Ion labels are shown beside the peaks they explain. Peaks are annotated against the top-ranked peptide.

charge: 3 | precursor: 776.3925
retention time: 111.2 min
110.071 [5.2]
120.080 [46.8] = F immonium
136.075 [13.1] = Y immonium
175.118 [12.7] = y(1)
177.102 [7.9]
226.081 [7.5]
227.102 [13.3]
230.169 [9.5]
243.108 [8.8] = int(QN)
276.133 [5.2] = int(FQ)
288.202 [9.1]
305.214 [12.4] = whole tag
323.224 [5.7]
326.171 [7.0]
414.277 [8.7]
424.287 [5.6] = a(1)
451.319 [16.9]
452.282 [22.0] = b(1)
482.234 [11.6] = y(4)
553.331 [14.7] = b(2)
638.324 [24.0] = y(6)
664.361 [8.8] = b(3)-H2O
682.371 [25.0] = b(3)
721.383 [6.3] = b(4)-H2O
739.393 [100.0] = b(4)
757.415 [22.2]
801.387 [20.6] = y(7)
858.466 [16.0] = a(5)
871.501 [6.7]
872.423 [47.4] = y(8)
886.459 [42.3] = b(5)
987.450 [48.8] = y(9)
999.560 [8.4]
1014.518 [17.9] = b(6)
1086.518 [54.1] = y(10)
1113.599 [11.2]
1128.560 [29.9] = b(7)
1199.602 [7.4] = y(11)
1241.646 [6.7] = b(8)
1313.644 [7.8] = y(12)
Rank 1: [TMTpro]-FTEGFQNIVDAYGVGSYR
ID confidence: 99%
Theoretical neutral mass: 2326.1555 Da
Precursor error: +0.1 ppm
Backbone bonds with an ion: 14 of 17
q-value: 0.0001
Source protein: V-type proton ATPase 116 kDa subunit a 2 (Atp6v0a2, P15920)
Taxon: Mus musculus
Precursor neutral mass: 2326.156 Da
Stretches of unproven order: G13-V14, G15-Y17

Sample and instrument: Sample from Mus musculus. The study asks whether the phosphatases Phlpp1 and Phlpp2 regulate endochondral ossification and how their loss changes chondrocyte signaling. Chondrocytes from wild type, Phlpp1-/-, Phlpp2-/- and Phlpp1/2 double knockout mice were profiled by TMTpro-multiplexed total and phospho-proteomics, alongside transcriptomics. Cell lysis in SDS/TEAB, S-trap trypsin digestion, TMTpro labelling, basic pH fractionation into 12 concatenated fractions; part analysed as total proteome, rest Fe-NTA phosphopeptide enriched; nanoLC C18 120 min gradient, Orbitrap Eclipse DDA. Conditions of this sample: material: chondrocytes; extract: total protein (unenriched); fraction: 11. Proteins were cut into peptides with trypsin.